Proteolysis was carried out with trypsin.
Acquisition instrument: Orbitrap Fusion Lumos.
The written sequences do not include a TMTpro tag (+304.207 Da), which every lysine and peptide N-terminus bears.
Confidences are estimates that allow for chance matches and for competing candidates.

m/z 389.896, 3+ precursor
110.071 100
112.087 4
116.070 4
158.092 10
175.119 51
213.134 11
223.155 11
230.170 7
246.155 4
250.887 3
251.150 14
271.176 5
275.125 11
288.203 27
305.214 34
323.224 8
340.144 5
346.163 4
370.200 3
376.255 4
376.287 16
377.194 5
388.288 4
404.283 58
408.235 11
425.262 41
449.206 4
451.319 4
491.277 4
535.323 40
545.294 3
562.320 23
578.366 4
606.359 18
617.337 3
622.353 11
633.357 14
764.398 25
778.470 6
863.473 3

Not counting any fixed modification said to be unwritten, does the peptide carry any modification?
No, nothing to report.

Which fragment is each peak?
{"175.12": "y1", "288.20": "y2", "425.26": "y3", "213.13": "y3(2+)", "562.32": "y4", "633.36": "y5", "764.40": "y6", "404.28": "b1", "535.32": "b2", "606.36": "b3", "158.09": "y1-NH3", "271.18": "y2-NH3", "408.24": "y3-NH3", "545.29": "y4-NH3", "376.29": "a1", "578.37": "a3", "223.16": "HL-CO internal", "251.15": "HL internal", "275.13": "HH internal", "340.14": "MAH internal", "346.16": "AHH internal", "110.07": "imm. H", "112.09": "imm. R-NH3", "305.21": "intact tag"}

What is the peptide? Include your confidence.
VMAHHLR (prob. 0.99)

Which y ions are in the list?
y1, y2, y3, y4, y5 and y6.

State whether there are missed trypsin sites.
Missed sites: 0.